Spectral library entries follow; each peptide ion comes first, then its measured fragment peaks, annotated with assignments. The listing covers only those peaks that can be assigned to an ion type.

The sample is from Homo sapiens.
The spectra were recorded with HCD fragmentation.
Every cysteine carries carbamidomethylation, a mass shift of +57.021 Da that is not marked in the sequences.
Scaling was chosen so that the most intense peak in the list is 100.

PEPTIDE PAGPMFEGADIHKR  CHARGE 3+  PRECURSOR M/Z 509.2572
110.07/11 immonium H
120.08/32 immonium F
127.09/13 int GP-CO
129.07/5 int AG
141.10/70 a2
155.08/23 int GP
169.10/41 b2
175.12/38 y1
201.10/15 int PM-CO
220.64/17 y3^2
226.12/34 b3
229.10/13 int PM
249.12/6 int FE-CO
251.12/5 int MF-CO
251.15/5 int IH
266.16/3 int HK
277.12/10 int FE
277.18/17 y4^2
279.12/2 int MF
286.12/15 int GPM
303.21/22 y2
323.17/5 b4
326.18/2 y5-NH3^2
334.14/5 int FEG
334.69/6 y5^2
357.16/6 int AGPM
370.21/7 y6^2
398.72/21 y7^2
423.25/2 y3-NH3
426.22/3 a5
433.19/3 int GPMF
434.22/6 y11^3
440.27/42 y3
454.21/33 b5
463.25/7 y8^2
505.21/6 int PMFE
536.78/28 y9^2
553.36/47 y4
562.23/3 int PMFEG
573.28/8 a6
601.28/22 b6
641.81/2 y11-H2O^2
650.83/35 y11^2
668.38/37 y5
670.33/2 y12-H2O^2
670.83/3 y12-H2O^2+i
679.34/58 y12^2
714.85/31 y13^2
715.36/36 y13^2+i
730.32/6 b7
739.42/17 y6
779.42/3 y7-NH3
787.34/5 b8
796.44/100 y7
907.48/11 y8-H2O
925.48/64 y8
973.40/15 b10
1054.54/2 y9-H2O
1072.55/49 y9
1186.56/2 y10-NH3
1203.59/15 y10
Certainty: secure

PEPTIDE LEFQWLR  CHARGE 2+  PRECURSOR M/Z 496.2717
120.08/14 immonium F
175.12/12 y1
215.14/39 a2
243.13/25 b2
276.13/7 int FQ
288.20/3 y2
457.25/2 y3-NH3
474.28/24 y3
602.34/21 y4
749.41/100 y5
878.45/27 y6
Certainty: secure

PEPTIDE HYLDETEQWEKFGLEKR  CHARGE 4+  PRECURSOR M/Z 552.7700
110.07/100 immonium H
120.08/42 immonium F
136.08/31 immonium Y
159.09/35 immonium W
175.12/29 y1
201.12/7 int LD-CO
203.10/4 int ET-CO
213.09/6 int ET-H2O
217.08/4 int DE-CO
229.12/7 int LD
231.10/5 int ET
245.08/5 int DE
273.13/17 a2
301.13/33 b2
303.21/24 y2
316.13/5 int WE
371.16/8 b6-H2O^2
375.22/6 y6^2
396.20/11 b3-H2O
414.21/10 b3
432.26/12 y3
435.68/5 b7-H2O^2
439.27/13 y7^2
494.78/11 y8-H2O^2
503.79/8 y8^2
529.24/35 b4
545.34/5 y4
588.32/5 y9-NH3^2
596.83/25 y9^2
602.36/29 y5
630.28/7 a5
651.85/16 y10-H2O^2
652.34/36 y10-NH3^2
658.28/30 b5
660.86/9 y10^2
716.38/5 y11-H2O^2
716.87/8 y11-NH3^2
725.38/9 y11^2
741.31/21 b6-H2O
749.43/34 y6
759.33/14 b6
775.90/4 y12^2
877.52/15 y7
888.37/7 b7
897.94/5 y14^2
1006.57/9 y8
Certainty: probable

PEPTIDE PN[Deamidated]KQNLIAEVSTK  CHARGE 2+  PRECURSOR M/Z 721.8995
101.07/12 immonium Q
102.06/8 immonium E
129.10/100 y1-H2O
130.09/20 y1-NH3
147.11/40 y1
185.09/9 a2
213.09/16 b2
230.15/6 y2-H2O
248.16/21 y2
335.19/37 y3
341.18/22 b3
356.19/5 int QNL
434.26/21 y4
451.23/10 b4-H2O
469.24/20 b4
563.31/13 y5
566.26/5 b5-NH3
583.28/12 b5
615.86/23 y11^2
634.34/38 y6
668.38/5 a6
673.37/8 y12^2
696.37/14 b6
747.42/33 y7
809.46/11 b7
860.51/16 y8
974.55/33 y9
1009.53/7 b9
1085.58/17 y10-NH3
1102.61/21 y10
1230.70/5 y11
Certainty: secure

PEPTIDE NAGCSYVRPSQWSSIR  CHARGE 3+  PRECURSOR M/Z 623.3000
129.07/6 int AG
133.04/22 immonium C(cam)
136.08/51 immonium Y
158.09/62 a2
159.09/10 immonium W
169.06/10 b2-NH3
173.13/6 int SI-CO
175.12/21 y1
186.09/42 b2
201.12/3 int SI
218.06/4 int GC
225.10/3 b3-H2O
226.08/5 b3-NH3
243.11/6 b3
248.07/3 int CS
462.27/4 y4
558.80/12 y9^2
608.33/15 y10^2
617.30/3 p-H2O^3
689.86/20 y11^2
724.87/3 y12-NH3^2
733.38/40 y12^2
804.39/6 y13-H2O^2
813.39/23 y13^2
832.90/4 y14-H2O^2
833.40/5 y14-NH3^2
841.90/100 y14^2
877.42/13 y15^2
960.49/13 y8
Certainty: secure